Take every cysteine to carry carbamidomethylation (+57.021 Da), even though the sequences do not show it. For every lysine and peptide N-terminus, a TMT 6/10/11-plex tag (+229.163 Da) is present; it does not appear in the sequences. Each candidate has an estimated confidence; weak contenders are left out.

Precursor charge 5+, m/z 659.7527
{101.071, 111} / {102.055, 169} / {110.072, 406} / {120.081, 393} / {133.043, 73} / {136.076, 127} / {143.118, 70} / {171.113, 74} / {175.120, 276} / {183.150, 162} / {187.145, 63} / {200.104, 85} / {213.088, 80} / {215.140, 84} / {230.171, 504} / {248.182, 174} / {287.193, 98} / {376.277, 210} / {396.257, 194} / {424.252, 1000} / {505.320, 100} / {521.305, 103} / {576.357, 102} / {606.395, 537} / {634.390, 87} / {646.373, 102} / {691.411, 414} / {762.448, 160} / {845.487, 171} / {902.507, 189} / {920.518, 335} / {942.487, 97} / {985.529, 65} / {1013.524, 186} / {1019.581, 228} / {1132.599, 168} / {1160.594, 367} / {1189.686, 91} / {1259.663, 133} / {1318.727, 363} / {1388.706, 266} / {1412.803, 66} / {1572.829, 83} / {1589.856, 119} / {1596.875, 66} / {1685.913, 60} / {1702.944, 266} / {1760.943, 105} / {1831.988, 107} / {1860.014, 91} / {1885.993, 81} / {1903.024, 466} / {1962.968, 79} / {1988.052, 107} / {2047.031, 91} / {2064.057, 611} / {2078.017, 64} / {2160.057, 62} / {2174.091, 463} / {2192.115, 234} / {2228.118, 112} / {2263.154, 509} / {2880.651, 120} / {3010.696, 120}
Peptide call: GHPLGATGLAQCAELCWQLRGEAGKR
Estimated confidence: 0.90
Mass error: -0.3 ppm
Matched intensity: 53%
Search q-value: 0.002
Protein: Sterol carrier protein 2 (SCP2, P22307)
Order taken from the database: T7-G8, L9-C12, C16-K25
Explained peaks:
* 101.071 = imm. Q
* 102.055 = imm. E
* 110.072 = imm. H
* 133.043 = imm. C(cam)
* 143.118 = int. LG-28
* 171.113 = int. LG
* 175.120 = y1
* 200.104 = int. AQ
* 230.171 = whole tag
* 287.193 = b1
* 396.257 = a2
* 424.252 = b2
* 521.305 = b3
* 606.395 = a4
* 634.390 = b4
* 691.411 = b5
* 762.448 = b6
* 845.487 = b7-18
* 902.507 = b8-18
* 920.518 = b8
* 1412.803 = y10-17
* 1572.829 = y11-17
* 1589.856 = y11
* 1685.913 = y12-17
* 1702.944 = y12
* 1831.988 = y13
* 1885.993 = y14-17
* 1903.024 = y14
* 2174.091 = y16-17

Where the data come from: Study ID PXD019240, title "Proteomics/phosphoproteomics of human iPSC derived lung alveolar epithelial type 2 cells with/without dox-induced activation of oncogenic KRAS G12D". The sample under study is from Homo sapiens. Experimental condition: strain: iPSC line with NKX2-1 GFP and SFTPC tdTomato reporters; material: iPSC-derived alveolar epithelial type 2 cells; genotype: doxycycline-inducible KRAS G12D in AAVS1; extract: whole proteome; tmt mix: doxycycline vs vehicle. The digest was prepared with trypsin. The spectra were recorded on Q Exactive HF-X. The peak lists were processed by MaxQuant, which moves fragments of known charge to their 1+ m/z.